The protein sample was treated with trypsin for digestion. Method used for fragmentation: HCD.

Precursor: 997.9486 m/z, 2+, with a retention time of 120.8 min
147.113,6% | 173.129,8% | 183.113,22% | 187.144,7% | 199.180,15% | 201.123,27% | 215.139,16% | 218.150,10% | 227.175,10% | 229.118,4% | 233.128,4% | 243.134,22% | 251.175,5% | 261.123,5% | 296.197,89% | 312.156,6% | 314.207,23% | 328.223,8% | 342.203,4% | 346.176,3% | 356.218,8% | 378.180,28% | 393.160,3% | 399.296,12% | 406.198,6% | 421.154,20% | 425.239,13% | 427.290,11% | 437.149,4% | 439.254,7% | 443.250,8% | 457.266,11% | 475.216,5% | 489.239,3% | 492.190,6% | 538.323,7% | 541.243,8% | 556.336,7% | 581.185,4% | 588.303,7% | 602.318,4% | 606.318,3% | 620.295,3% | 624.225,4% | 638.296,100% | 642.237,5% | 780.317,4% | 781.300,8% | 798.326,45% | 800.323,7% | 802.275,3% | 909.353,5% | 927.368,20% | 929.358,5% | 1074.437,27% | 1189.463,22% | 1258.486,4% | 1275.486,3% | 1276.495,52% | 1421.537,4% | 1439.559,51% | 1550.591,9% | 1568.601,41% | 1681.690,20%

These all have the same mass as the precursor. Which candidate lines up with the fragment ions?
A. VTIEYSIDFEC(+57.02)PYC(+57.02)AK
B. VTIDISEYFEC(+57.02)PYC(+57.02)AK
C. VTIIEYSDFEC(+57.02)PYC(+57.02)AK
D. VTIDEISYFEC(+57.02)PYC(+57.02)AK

C = VTIIEYSDFEC(+57.02)PYC(+57.02)AK. Match counts for b and y ions: 14 for A, 11 for B, 17 for C and 11 for D.

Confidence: very strong
What each peak is: y1 147.11; a2 173.13; b2-H2O 183.11; int(TI-CO) 187.14; int(II-CO) 199.18; b2 201.12; int(TI) 215.14; y2 218.15; int(II) 227.18; int(PY-CO) 233.13; int(IE) 243.13; int(PY) 261.12; b3-H2O 296.20; b3 314.21; int(TII) 328.22; int(IIE) 356.22; y3 378.18; a4 399.30; int(IEY) 406.20; int(C(+57.02)PY) 421.15; b4 427.29; int(FEC(+57.02)) 437.15; int(TIIE) 457.27; int(PYC(+57.02)A) 492.19; b5-H2O 538.32; y4 541.24; b5 556.34; int(C(+57.02)PYC(+57.02)) 581.19; y5 638.30; y6-NH3 781.30; y6 798.33; y7-H2O 909.35; y7 927.37; y8 1074.44; y9 1189.46; y10-H2O 1258.49; y10 1276.50; y11-H2O 1421.54; y11 1439.56; y12-H2O 1550.59; y12 1568.60; y13 1681.69